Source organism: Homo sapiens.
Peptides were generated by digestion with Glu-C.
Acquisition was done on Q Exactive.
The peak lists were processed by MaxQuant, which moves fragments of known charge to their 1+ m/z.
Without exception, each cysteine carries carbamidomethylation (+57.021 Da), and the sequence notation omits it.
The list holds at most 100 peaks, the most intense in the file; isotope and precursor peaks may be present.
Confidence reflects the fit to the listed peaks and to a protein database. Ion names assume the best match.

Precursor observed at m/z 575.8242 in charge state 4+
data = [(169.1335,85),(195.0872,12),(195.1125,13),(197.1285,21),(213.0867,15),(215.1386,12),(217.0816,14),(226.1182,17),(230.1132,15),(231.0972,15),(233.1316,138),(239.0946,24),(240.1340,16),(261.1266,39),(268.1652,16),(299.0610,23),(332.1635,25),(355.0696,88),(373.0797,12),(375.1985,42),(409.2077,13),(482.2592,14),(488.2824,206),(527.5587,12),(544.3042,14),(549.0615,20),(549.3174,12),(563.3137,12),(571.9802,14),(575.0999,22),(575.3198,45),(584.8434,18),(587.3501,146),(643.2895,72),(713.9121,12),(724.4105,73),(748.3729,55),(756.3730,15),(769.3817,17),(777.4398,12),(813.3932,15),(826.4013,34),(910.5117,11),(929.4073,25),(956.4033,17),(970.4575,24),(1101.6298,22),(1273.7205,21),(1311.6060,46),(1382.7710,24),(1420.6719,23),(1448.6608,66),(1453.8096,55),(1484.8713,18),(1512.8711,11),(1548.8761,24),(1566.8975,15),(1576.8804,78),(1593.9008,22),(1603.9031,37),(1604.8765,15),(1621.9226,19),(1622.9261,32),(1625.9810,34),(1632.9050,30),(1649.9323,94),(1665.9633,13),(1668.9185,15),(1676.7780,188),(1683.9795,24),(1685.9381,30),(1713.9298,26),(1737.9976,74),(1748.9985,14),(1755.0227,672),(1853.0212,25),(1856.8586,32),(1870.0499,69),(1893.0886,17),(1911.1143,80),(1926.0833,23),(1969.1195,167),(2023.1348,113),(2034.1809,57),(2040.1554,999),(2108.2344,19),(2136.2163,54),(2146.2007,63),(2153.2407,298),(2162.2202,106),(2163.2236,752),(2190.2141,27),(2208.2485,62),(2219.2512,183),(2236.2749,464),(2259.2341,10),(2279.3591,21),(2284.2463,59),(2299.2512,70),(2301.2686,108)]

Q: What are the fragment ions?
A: 197.1285 -> b2-CH4SO; 233.1316 -> a2; 261.1266 -> b2; 268.1652 -> b3-CH4SO; 332.1635 -> b3; 375.1985 -> y3; 482.2592 -> b5-CH4SO; 488.2824 -> y4; 571.9802 -> b15³⁺; 587.3501 -> y5; 724.4105 -> y6; 910.5117 -> y8; 1512.8711 -> b14-CH4SO; 1548.8761 -> a14; 1576.8804 -> b14; 1649.9323 -> b15-CH4SO; 1665.9633 -> y14-H2O; 1683.9795 -> y14; 1685.9381 -> a15; 1713.9298 -> b15; 1737.9976 -> y15-NH3; 1748.9985 -> b16-CH4SO; 1755.0227 -> y15; 1853.0212 -> y16-NH3; 1870.0499 -> y16; 1926.0833 -> b17; 1969.1195 -> y17; 2023.1348 -> y18-NH3; 2040.1554 -> y18

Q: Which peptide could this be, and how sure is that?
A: M(ox)LAVDAPRRHKVSVHVLARE (99%)

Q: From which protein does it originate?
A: Insulin-degrading enzyme (IDE, P14735), residues 943 to 962.